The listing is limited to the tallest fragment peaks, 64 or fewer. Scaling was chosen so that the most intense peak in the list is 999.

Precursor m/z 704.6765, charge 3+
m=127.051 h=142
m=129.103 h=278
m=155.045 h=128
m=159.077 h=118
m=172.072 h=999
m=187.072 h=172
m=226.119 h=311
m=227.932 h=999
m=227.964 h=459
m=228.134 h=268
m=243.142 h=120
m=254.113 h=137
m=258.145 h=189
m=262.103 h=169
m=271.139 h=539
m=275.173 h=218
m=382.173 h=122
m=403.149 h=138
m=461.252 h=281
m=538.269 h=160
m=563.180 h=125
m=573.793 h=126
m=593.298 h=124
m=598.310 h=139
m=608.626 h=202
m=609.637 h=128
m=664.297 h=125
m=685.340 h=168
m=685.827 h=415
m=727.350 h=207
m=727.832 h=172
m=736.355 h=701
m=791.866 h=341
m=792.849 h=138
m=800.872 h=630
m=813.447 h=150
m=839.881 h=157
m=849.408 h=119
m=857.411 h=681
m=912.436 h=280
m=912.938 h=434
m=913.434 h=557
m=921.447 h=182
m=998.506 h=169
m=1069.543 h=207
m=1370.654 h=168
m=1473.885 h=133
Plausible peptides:
1) GNVQLETGEDAGQKSHWQK, very strong
Chemical formula: C89H138N28O32 | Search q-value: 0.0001 | Order not fixed by the main ion series: G1-N2, G8-D10, G12-Q13, Q18-K19
Marked peaks:
275.173 → y2
461.252 → y3
598.310 → y4
685.340 → y5
813.447 → y6
998.506 → y8
1069.543 → y9
1370.654 → y12
685.827 → y12^2
736.355 → y13^2
800.872 → y14^2
857.411 → y15^2
921.447 → y16^2
172.072 → b2
271.139 → b3
129.103 → y1-18
258.145 → y2-17
727.350 → y13-18^2
727.832 → y13-17^2
791.866 → y14-18^2
912.436 → y16-18^2
912.938 → y16-17^2
155.045 → b2-17
254.113 → b3-17
382.173 → b4-17
243.142 → a3
159.077 → int. TG
187.072 → int. GE
228.134 → int. VQ
403.149 → int. TGED
913.434 → y16-17^2 13C

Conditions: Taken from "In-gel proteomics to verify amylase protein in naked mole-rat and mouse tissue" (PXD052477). The study covers Mus musculus and Heterocephalus glaber. Recorded for this sample: extract: in-gel tryptic digest. Proteins were digested with trypsin. Which instrument and fragmentation? Orbitrap Exploris 480 and HCD.